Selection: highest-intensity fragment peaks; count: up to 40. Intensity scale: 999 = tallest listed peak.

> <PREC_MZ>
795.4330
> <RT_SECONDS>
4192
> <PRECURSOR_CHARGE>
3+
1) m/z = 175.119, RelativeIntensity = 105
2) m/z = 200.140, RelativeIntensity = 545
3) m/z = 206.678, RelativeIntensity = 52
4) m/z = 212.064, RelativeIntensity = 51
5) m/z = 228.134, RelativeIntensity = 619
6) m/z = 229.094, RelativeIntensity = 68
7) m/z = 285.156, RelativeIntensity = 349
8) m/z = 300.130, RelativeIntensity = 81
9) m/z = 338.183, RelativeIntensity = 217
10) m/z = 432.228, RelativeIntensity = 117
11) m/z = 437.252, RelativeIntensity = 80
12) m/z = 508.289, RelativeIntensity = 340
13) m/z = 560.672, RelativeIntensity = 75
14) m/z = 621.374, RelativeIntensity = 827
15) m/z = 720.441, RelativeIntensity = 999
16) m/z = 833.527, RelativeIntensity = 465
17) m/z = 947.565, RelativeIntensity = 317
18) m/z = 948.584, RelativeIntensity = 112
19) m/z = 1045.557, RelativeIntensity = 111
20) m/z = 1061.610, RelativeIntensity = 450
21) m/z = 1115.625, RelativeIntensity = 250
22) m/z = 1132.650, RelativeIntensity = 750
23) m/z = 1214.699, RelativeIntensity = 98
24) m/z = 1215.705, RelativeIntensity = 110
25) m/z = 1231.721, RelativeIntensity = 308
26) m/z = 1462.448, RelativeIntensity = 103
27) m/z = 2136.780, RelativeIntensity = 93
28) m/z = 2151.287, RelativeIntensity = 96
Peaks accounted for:
m/z 175.119: y1
m/z 200.140: a2
m/z 228.134: b2
m/z 229.094: int NN
m/z 285.156: b3
m/z 300.130: int ANN
m/z 338.183: y2
m/z 432.228: b4
m/z 437.252: y3
m/z 508.289: y4
m/z 621.374: y5
m/z 720.441: y6
m/z 833.527: y7
m/z 947.565: y8
m/z 1061.610: y9
m/z 1115.625: y10-NH3
m/z 1132.650: y10
m/z 1214.699: y11-NH3
m/z 1215.705: y11-NH3 13C
m/z 1231.721: y11
Call: NLGFFSTADSLVANNLVLAVYR
Probability: 99%
PTMs: none; Monoisotopic mass: 2383.2536 Da; Precursor mass error: +9.9 ppm; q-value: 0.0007; Order not shown by the fragments: N1-L2, F5-L11

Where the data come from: Digestion was done with trypsin. The instrument in this experiment was Q Exactive.